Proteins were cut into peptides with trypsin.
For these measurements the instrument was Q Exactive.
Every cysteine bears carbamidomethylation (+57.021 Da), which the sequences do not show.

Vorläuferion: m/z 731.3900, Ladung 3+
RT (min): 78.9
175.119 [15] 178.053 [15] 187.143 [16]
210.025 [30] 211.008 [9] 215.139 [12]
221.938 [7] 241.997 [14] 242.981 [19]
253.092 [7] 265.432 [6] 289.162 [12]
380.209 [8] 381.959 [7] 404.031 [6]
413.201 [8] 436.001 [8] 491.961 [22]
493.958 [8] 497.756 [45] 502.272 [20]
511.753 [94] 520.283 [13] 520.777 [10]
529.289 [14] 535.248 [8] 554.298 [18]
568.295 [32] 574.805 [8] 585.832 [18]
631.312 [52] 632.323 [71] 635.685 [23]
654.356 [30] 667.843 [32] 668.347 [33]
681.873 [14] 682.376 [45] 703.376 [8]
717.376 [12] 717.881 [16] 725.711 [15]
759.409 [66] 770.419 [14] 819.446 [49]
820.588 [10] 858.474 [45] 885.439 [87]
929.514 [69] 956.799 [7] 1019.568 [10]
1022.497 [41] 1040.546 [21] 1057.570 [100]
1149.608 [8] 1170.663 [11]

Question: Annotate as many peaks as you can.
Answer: y_1 (175.12) | y_3 (289.16) | y_5 (502.27) | y_6 (631.31) | y_7 (759.41) | y_7++ (380.21) | y_8 (858.47) | y_9 (929.51) | y_10 (1057.57) | y_10++ (529.29) | y_11 (1170.66) | y_11++ (585.83) | y_12++ (654.36) | y_17+++ (635.69) | b_7 (770.42) | b_8 (885.44) | b_9 (1022.50) | b_9++ (511.75) | b_10++ (568.30) | b_11++ (632.32) | b_12++ (667.84) | b_13++ (717.38) | y_10-NH3 (1040.55) | y_10-H2O++ (520.28) | y_10-NH3++ (520.78) | precursor-NH3+++ (725.71) | internal DH (253.09) | b_12++ 13C (668.35) | b_13++ 13C (717.88)

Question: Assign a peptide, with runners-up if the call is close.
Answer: TADNRVIDHIQAVKENVGGR - 0.99